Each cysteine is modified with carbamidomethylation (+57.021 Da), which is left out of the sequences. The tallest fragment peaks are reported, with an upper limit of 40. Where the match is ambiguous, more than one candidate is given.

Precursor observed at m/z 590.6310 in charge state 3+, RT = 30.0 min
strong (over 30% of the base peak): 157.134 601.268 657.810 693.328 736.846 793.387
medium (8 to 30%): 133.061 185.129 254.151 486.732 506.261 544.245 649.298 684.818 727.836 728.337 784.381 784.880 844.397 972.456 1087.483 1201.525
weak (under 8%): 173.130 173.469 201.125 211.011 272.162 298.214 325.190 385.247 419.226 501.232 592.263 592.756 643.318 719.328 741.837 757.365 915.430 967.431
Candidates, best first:
  ALLSALNDGASNHSGSQK: 0.99
Modified residues: none; Formula: C72H120N24O28; Theoretical neutral mass: 1768.8704 Da; Precursor error: +0.4 ppm; Intensity explained: 93%; Bond coverage: 13 of 17; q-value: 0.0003; Protein's organism: Schizosaccharomyces japonicus; Neutral mass: 1768.871 Da; Order not shown by the fragments: A1-L2, G15-K18
Fragment assignments:
- y4+, 419.226
- y5+, 506.261
- y6+, 643.318
- y7+, 757.365
- y8+, 844.397
- y9+, 915.430
- y10+, 972.456
- y10++, 486.732
- y11+, 1087.483
- y11++, 544.245
- y12+, 1201.525
- y12++, 601.268
- y13++, 657.810
- y14++, 693.328
- y15++, 736.846
- y16++, 793.387
- b2+, 185.129
- b3+, 298.214
- b4+, 385.247
- y12-H2O++, 592.263
- y12-NH3++, 592.756
- y13-NH3++, 649.298
- y14-NH3++, 684.818
- y15-H2O++, 727.836
- y15-NH3++, 728.337
- y16-H2O++, 784.381
- y16-NH3++, 784.880
- a2+, 157.134
- internal LS-CO, 173.130
- internal LS, 201.125
- internal LSA-H2O, 254.151
- internal LSA, 272.162

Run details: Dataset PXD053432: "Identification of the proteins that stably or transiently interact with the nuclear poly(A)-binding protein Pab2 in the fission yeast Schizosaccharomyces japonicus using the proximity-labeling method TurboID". The biological material was derived from Schizosaccharomyces japonicus. Sample conditions: material: vegetative cells; genotype: Pab2-TurboID fusion; treatment: bait: Pab2-TurboID proximity labeling; extract: streptavidin enrichment of biotinylated proteins. The enzyme used for digestion was trypsin. Instrument: Orbitrap Fusion (fragmentation by HCD).